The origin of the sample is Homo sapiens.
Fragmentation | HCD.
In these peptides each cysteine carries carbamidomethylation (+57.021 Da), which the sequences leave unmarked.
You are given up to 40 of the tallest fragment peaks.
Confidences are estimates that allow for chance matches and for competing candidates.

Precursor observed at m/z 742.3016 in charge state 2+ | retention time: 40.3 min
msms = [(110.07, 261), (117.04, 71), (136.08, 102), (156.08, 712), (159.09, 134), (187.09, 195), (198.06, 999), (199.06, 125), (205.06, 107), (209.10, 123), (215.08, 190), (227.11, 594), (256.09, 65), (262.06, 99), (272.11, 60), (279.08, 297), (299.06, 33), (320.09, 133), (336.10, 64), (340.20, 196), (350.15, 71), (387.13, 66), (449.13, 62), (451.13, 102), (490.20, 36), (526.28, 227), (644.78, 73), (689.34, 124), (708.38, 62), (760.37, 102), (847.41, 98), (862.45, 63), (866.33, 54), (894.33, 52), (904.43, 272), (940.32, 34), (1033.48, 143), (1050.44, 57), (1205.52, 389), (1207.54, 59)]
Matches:
  MM[Oxidation]GDEGSAYWIAH (confidence 65%)
  M[Oxidation]MGDEGSAYWIAH (confidence 35%)
The peaks do not settle the modification site.
Peak identities (top candidate): immonium H (110.07) | immonium Y (136.08) | y1 (156.08) | immonium W (159.09) | internal M[Oxidation]G (205.06) | y2-18 (209.10) | b2-64 (215.08) | y2 (227.11) | b3-64 (272.11) | b2 (279.08) | internal M[Oxidation]GD (320.09) | b3 (336.10) | y3 (340.20) | internal YW (350.15) | b4-64 (387.13) | internal M[Oxidation]GDE (449.13) | b4 (451.13) | y4 (526.28) | y5 (689.34) | y6 (760.37) | y7 (847.41) | b9-64 (894.33) | y8 (904.43) | b9-18 (940.32) | y9 (1033.48) | y11 (1205.52)